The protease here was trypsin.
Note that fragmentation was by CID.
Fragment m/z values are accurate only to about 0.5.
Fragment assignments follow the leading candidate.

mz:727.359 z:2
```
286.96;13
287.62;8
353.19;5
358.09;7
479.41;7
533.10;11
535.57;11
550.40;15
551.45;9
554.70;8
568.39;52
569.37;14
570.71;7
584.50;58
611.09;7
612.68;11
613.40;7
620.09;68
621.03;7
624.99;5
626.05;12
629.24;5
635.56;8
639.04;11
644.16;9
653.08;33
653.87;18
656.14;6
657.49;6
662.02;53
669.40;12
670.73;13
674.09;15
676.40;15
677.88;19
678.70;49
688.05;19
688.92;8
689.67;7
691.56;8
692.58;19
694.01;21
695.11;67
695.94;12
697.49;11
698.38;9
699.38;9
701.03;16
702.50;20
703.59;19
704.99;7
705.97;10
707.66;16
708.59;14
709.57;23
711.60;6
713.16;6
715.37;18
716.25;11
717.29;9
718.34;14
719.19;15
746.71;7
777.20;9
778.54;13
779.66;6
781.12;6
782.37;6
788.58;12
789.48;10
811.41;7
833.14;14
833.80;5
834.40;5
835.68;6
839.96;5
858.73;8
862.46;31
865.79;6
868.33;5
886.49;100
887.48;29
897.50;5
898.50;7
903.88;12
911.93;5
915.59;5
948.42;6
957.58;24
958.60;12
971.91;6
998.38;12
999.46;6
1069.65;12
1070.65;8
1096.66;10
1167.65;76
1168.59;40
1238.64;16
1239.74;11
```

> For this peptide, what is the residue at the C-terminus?
It is leucine or isoleucine (L/I).

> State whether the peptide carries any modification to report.
Reportable modification: yes; phosphorylation on T10.

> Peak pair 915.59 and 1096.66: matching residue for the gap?
The residue matching the gap of 181.07 is threonine (T) with phosphorylation, residue mass 181.01.

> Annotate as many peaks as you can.
| m/z | ion |
|---|---|
| 676.40 | y_5 |
| 886.49 | y_7 +PI |
| 957.58 | y_8 +A |
| 1167.65 | y_10 +PL |
| 584.50 | y_10^2+ |
| 1238.64 | y_11 +A |
| 620.09 | y_11^2+ |
| 568.39 | b_6 |
| 778.54 | b_8 +PI |
| 915.59 | b_9 +H |
| 1096.66 | b_10 +T[Phospho] |
| 662.02 | b_12^2+ +PE |
| 691.56 | y_6-H3PO4 |
| 788.58 | y_7-H3PO4 |
| 1069.65 | y_10-H3PO4 |
| 550.40 | b_6-H2O |
| 897.50 | b_9-H2O |
| 898.50 | b_9-NH3 |
| 678.70 | precursor-H3PO4^2+ |
| 718.34 | precursor-H2O^2+ |
| 569.37 | b_6 M+1 |
| 779.66 | b_8 M+1 |
| 887.48 | y_7 M+1 |
| 958.60 | y_8 M+1 |
| 1168.59 | y_10 M+1 |
| 1239.74 | y_11 M+1 |

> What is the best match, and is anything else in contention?
- SQAPLAPIHT[Phospho]PEL (prob. 99%)